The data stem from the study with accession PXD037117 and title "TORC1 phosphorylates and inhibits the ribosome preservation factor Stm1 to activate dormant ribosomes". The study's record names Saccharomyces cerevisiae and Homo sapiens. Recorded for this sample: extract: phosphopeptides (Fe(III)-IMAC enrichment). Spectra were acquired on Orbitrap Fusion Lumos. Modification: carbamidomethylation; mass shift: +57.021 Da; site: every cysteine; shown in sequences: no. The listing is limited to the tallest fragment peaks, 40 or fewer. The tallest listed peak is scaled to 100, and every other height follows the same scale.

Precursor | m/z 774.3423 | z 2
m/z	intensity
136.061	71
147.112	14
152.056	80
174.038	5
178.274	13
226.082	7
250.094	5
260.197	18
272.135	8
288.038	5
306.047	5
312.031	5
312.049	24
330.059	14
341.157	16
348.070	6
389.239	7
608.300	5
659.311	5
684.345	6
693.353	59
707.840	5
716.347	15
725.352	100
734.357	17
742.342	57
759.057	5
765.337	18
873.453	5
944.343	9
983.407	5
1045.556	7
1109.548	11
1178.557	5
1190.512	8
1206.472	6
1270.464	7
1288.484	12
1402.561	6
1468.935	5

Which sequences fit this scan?
RDS(+79.97)GSTM(+15.99)INTELK (fairly high, 90%) or RDSGS(+79.97)TM(+15.99)INTELK (very low, 5%)
Too few site-determining ions to place the modification firmly.

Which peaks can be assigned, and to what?
mz,ion
725.352,p-H3PO4^2+
742.342,p-CH4SO^2+
260.197,y2
765.337,p-H2O^2+
341.157,b3-H3PO4
147.112,y1
1288.484,b11
1109.548,y10
944.343,b8
1190.512,b11-H3PO4
272.135,b2
1045.556,y10-CH4SO
1270.464,b11-H2O
389.239,y3

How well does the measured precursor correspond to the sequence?
The theoretical value, m/z 774.3422, yields a relative error of +0.1 ppm.

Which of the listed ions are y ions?
y1, y2, y3 and y10.

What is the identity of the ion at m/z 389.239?
The peak at m/z 389.239 is y3: the last 3 residues (ELK), charge 1+.

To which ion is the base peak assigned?
The ion p-H3PO4^2+ accounts for m/z 725.352: the whole peptide after loss of phosphoric acid.